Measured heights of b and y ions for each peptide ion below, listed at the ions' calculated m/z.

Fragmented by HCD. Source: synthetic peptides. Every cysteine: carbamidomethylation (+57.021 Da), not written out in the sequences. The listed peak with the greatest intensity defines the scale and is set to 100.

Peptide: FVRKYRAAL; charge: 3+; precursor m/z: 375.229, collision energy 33
132.102(11) = y1
203.139(2) = y2
247.144(2) = b2
347.705(1) = b5^2+
403.245(3) = b3
425.756(13) = b6^2+
430.277(5) = y4
439.272(27) = y7^2+
461.275(12) = b7^2+
488.806(100) = y8^2+
496.793(10) = b8^2+
531.340(2) = b4
593.341(10) = y5
721.436(11) = y6

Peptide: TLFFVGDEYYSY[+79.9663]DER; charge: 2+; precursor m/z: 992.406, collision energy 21
215.139(14) = b2
362.207(29) = b3
509.276(28) = b4
608.344(27) = b5
662.218(6) = y4
665.366(4) = b6
749.250(21) = y5
811.806(31) = y12^2+
885.340(79) = y13^2+
912.313(24) = y6
1072.499(11) = b9
1075.377(22) = y7
1204.419(7) = y8
1235.562(4) = b10
1319.446(16) = y9
1376.468(100) = y10
1475.536(30) = y11
1622.605(11) = y12

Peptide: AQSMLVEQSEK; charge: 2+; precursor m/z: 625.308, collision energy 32
147.113(7) = y1
200.103(74) = b2
276.155(3) = y2
287.135(26) = b3
363.187(18) = y3
416.724(1) = y7^2+
418.175(2) = b4
491.246(19) = y4
531.260(3) = b5
620.289(43) = y5
719.357(49) = y6
832.441(45) = y7
963.482(25) = y8
1050.514(100) = y9

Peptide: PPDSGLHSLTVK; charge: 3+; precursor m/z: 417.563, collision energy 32
147.113(100) = y1
195.113(3) = b2
246.181(36) = y2
310.140(15) = b3
342.706(32) = y6^2+
347.229(28) = y3
352.672(50) = b7^2+
396.188(75) = b8^2+
397.172(6) = b4
399.248(4) = y7^2+
427.758(5) = y8^2+
452.730(17) = b9^2+
454.193(21) = b5
460.313(17) = y4
471.274(34) = y9^2+
503.254(15) = b10^2+
528.788(26) = y10^2+
547.345(69) = y5
552.788(2) = b11^2+
567.277(54) = b6
577.314(65) = y11^2+
684.404(37) = y6
704.336(10) = b7
791.368(5) = b8
797.488(5) = y7
854.509(9) = y8
941.541(21) = y9
1056.568(22) = y10

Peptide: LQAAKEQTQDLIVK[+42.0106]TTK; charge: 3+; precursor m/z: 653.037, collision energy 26
147.113(1) = y1
242.150(25) = b2
248.160(1) = y2
313.187(4) = b3
349.208(4) = y3
366.237(2) = y6^2+
384.224(1) = b4
422.779(1) = y7^2+
435.738(1) = b8^2+
499.767(2) = b9^2+
519.314(7) = y4
557.280(15) = b10^2+
613.822(7) = b11^2+
618.382(22) = y5
641.362(4) = b6
670.364(2) = b12^2+
731.466(18) = y6
769.420(2) = b7
787.443(7) = y13^2+
822.962(14) = y14^2+
844.550(8) = y7
858.481(100) = y15^2+
870.468(2) = b8
922.510(6) = y16^2+
959.577(16) = y8
1087.636(4) = y9
1113.553(3) = b10
1188.683(3) = y10
1226.638(1) = b11
1316.742(1) = y11
1445.785(1) = y12

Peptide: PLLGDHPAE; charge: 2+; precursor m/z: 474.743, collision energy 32
148.060(3) = y1
211.144(72) = b2
219.098(8) = y2
316.150(63) = y3
317.171(9) = b6^2+
324.228(6) = b3
365.698(6) = b7^2+
381.250(2) = b4
401.216(10) = b8^2+
453.209(10) = y4
496.277(8) = b5
568.236(4) = y5
625.258(33) = y6
633.336(32) = b6
738.342(100) = y7
851.426(44) = y8

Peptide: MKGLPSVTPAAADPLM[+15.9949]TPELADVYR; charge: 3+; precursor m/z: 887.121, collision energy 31
175.119(13) = y1
260.143(3) = b2
317.164(3) = b3
338.182(5) = y2
430.248(10) = b4
437.251(22) = y3
456.255(2) = b9^2+
481.751(15) = y8^2+
532.275(6) = y9^2+
552.278(8) = y4
614.333(2) = b6
623.315(14) = y5
668.850(4) = b14^2+
710.861(9) = y12^2+
713.401(13) = b7
736.399(19) = y6
814.449(20) = b8
849.434(2) = b17^2+
865.441(11) = y7
962.494(100) = y8
982.539(5) = b10
1019.023(2) = b20^2+
1053.576(6) = b11
1063.542(38) = y9
1115.557(3) = y21^2+
1124.613(5) = b12
1200.609(2) = y23^2+
1210.577(20) = y10
1239.640(27) = b13
1323.661(3) = y11
1420.714(9) = y12
1449.777(2) = b15
1535.741(2) = y13

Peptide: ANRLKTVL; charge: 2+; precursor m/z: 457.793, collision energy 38
132.102(24) = y1
186.087(7) = b2
231.170(14) = y2
292.187(4) = b5^2+
342.188(51) = b3
342.711(54) = b6^2+
392.245(8) = b7^2+
455.272(25) = b4
583.367(100) = b5
684.415(20) = b6
783.484(4) = b7
843.541(3) = y7

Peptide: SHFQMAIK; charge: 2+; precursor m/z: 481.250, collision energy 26
147.113(30) = y1
225.098(98) = b2
260.197(10) = y2
331.234(6) = y3
351.655(4) = b6^2+
372.167(15) = b3
437.734(47) = y7^2+
462.274(8) = y4
500.225(9) = b4
590.333(15) = y5
631.266(11) = b5
702.303(33) = b6
737.401(100) = y6
815.387(12) = b7

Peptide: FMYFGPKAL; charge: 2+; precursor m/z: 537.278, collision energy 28
132.102(7) = y1
203.139(4) = y2
279.116(48) = b2
331.234(2) = y3
398.224(4) = y7^2+
428.287(13) = y4
442.180(14) = b3
471.731(2) = b8^2+
485.308(42) = y5
632.377(45) = y6
795.440(100) = y7
926.480(16) = y8
942.454(7) = b8

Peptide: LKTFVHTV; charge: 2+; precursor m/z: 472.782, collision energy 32
110.071(55) = imm. H
118.086(5) = y1
219.134(36) = y2
242.186(53) = b2
343.234(10) = b3
356.193(94) = y3
363.719(13) = b6^2+
414.242(10) = b7^2+
416.240(30) = y7^2+
455.261(24) = y4
490.302(2) = b4
589.371(5) = b5
602.330(21) = y5
703.377(100) = y6
726.430(10) = b6
827.477(1) = b7
831.472(18) = y7

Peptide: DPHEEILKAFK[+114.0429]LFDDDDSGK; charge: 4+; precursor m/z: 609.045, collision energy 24
147.113(4) = y1
213.087(8) = b2
291.166(23) = y3
406.193(9) = y4
449.675(20) = y8^2+
474.917(13) = b11^3+
512.612(27) = b12^3+
517.269(9) = b9^2+
521.220(16) = y5
561.635(35) = b13^3+
571.621(4) = y14^3+
590.803(9) = b10^2+
599.977(26) = b14^3+
608.231(8) = b5
627.286(6) = y10^2+
636.247(48) = y6
676.662(14) = b16^3+
695.344(7) = y17^3+
700.820(8) = y11^2+
711.872(12) = b11^2+
715.004(20) = b17^3+
721.315(12) = b6
736.339(10) = y12^2+
741.031(48) = y18^3+
751.274(100) = y7
768.414(13) = b12^2+
800.386(10) = y13^2+
834.399(13) = b7
898.342(67) = y8
1011.427(11) = y9

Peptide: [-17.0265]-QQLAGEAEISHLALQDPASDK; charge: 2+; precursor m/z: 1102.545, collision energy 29
147.113(10) = y1
240.098(9) = b2
262.140(9) = y2
349.172(13) = y3
353.182(27) = b3
424.219(26) = b4
481.241(12) = b5
517.262(100) = y5
610.283(15) = b6
632.289(13) = y6
681.320(11) = b7
760.347(8) = y7
797.907(10) = y15^2+
810.363(9) = b8
862.429(4) = y16^2+
873.431(16) = y8
890.939(9) = y17^2+
926.458(9) = y18^2+
944.468(24) = y9
983.000(6) = y19^2+
1057.552(13) = y10
1147.538(10) = b11
1194.611(11) = y11
1260.622(16) = b12
1281.643(18) = y12
1331.659(17) = b13
1394.727(8) = y13
1444.743(8) = b14
1523.770(6) = y14
1572.802(5) = b15
1594.807(7) = y15
1687.829(27) = b16